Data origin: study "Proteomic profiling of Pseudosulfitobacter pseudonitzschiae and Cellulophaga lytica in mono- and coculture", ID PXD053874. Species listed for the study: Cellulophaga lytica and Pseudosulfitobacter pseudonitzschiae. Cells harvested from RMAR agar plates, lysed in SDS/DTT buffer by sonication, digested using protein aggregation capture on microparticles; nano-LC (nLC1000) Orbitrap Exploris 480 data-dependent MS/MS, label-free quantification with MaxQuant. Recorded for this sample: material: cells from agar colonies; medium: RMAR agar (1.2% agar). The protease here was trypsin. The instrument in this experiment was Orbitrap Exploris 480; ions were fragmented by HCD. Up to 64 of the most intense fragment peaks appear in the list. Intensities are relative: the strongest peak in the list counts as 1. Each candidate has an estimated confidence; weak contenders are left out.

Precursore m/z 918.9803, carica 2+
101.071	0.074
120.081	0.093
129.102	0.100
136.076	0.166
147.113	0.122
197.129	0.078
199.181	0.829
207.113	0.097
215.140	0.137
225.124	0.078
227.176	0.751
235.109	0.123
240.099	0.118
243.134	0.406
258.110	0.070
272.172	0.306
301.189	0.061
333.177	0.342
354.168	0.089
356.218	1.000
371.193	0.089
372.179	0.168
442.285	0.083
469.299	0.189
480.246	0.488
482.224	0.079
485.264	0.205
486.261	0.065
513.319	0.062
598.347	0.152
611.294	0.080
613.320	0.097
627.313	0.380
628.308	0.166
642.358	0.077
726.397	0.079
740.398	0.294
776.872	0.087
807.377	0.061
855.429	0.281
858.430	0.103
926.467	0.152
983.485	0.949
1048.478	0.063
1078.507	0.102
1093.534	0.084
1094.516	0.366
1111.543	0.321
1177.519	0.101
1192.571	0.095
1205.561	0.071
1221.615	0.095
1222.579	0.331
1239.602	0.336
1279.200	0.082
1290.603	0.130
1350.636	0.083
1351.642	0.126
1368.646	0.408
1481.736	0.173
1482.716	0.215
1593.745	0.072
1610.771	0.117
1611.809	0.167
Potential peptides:
1) IIELEQQGADLFFGEK - 0.90
Chemical formula: C84H129N19O27
Precursor mass error: +8.4 ppm
Protein: Helicase HerA-like C-terminal domain-containing protein (Celly_2192, F0RF38)
What each peak is: imm(Q) at 101.071, imm(F) at 120.081, y1-H2O at 129.102, y1 at 147.113, a2 at 199.181, IE-CO internal at 215.140, IE-H2O internal at 225.124, b2 at 227.176, EQ-H2O internal at 240.099, IE internal at 243.134, EQ internal at 258.110, y3 at 333.177, ELE-H2O internal at 354.168, b3 at 356.218, LEQ internal at 371.193, ELE internal at 372.179, b4 at 469.299, y4 at 480.246, IELE internal at 485.264, b5 at 598.347, y11-H2O^2 at 611.294, y5 at 627.313, y6 at 740.398, y7 at 855.429, y8 at 926.467, y9 at 983.485, y10-H2O at 1093.534, y10-NH3 at 1094.516, y10 at 1111.543, y11-NH3 at 1222.579, y11 at 1239.602, y12-H2O at 1350.636, y12-H2O M+1 at 1351.642, y12 at 1368.646, y13 at 1481.736, y14-NH3 at 1593.745, y14 at 1610.771